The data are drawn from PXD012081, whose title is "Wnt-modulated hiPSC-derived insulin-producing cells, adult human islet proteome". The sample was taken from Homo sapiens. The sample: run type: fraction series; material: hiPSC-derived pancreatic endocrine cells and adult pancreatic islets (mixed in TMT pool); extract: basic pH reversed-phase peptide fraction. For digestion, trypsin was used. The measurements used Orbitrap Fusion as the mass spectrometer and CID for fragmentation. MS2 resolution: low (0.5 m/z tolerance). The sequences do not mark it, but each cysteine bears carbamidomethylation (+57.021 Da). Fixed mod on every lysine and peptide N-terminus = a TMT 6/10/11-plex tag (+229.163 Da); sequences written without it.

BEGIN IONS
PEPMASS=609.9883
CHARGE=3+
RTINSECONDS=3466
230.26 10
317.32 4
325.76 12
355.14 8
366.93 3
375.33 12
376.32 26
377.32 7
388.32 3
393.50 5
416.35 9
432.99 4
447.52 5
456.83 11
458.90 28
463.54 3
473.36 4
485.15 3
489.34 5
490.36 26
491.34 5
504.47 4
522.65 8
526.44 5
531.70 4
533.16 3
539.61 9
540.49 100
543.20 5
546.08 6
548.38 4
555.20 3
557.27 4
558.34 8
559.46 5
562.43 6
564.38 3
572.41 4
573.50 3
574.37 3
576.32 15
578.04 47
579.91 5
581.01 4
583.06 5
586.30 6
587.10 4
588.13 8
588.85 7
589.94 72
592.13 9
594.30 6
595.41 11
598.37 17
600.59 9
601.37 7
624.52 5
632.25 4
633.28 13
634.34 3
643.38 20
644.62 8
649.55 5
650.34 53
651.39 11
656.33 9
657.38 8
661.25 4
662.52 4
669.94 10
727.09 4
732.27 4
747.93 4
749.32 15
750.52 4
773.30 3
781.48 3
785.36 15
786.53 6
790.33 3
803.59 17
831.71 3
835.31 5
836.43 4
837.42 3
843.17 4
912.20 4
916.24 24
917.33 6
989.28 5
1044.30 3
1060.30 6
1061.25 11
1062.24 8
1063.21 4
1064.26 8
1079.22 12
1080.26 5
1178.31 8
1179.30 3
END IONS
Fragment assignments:
| m/z | ion |
|---|---|
| 540.49 | b7++ |
| 589.94 | b8++ |
| 650.34 | y3 |
| 458.90 | b6++ |
| 376.32 | y1 |
| 490.36 | y2 |
| 916.24 | b6 |
| 749.32 | y4 |
| 785.36 | b5 |
| 633.28 | y3-NH3 |
| 375.33 | y4++ |
| 325.76 | y3++ |
| 651.39 | y3 13C |
| 456.83 | y5++ |
| 669.94 | b9++ |
| 558.34 | b3 |
| 377.32 | y1 13C |
| 917.33 | b6 13C |
| 586.30 | y7++ |
| 786.53 | b5 13C |
| 491.34 | y2 13C |
| 634.34 | y3-NH3 13C |
First choice: QAEVQMYVCNK - confident, 99%
Elemental formula: C73[13C]8H132N18[15N]2O23S2
Calculated mass: 1826.9425 Da
Mass error: +0.3 ppm
Matched intensity: 48%
Protein's organism: Homo sapiens
Residues the ladder does not order: Q1-E3